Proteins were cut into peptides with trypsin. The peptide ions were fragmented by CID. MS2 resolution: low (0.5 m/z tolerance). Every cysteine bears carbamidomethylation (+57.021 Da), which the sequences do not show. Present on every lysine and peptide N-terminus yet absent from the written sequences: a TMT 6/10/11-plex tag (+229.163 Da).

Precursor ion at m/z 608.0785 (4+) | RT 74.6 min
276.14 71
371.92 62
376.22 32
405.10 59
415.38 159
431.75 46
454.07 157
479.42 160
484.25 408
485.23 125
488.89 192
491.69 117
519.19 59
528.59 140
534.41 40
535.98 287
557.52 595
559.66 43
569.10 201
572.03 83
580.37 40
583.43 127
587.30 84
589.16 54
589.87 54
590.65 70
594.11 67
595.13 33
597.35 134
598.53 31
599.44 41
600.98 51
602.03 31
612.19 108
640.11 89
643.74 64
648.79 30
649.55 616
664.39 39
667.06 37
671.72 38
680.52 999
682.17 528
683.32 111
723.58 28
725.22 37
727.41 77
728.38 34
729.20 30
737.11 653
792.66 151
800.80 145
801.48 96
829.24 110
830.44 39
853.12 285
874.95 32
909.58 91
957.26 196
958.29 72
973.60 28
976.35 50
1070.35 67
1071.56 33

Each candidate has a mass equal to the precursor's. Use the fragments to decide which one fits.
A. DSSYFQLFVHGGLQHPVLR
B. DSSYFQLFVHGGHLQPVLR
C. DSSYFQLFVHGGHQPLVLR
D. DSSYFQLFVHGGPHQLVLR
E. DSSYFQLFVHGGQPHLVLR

Result: B, DSSYFQLFVHGGHLQPVLR. Series b and y, matched ions: 25 for A, 29 for B, 27 for C, 24 for D and 23 for E.

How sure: 0.99
Assigned peaks: y12^2 at 680.52 | y13^2 at 737.11 | b15^3 at 649.55 | y10^2 at 557.52 | b4 at 682.17 | y4 at 484.25 | b13^2 at 853.12 | b13^3 at 569.10 | b6 at 957.26 | y9^2 at 488.89 | y12^3 at 454.07 | y14^2 at 800.80 | y15^3 at 583.43 | y4 iso1 at 485.23 | y13^3 at 491.69 | b4 iso1 at 683.32 | b5 at 829.24 | y5 at 612.19 | b14^2 at 909.58 | b10^2 at 727.41 | b6 iso1 at 958.29 | b7 at 1070.35 | b3 at 519.19 | y9 at 976.35 | b5 iso1 at 830.44 | y6 at 725.22 | b15^2 at 973.60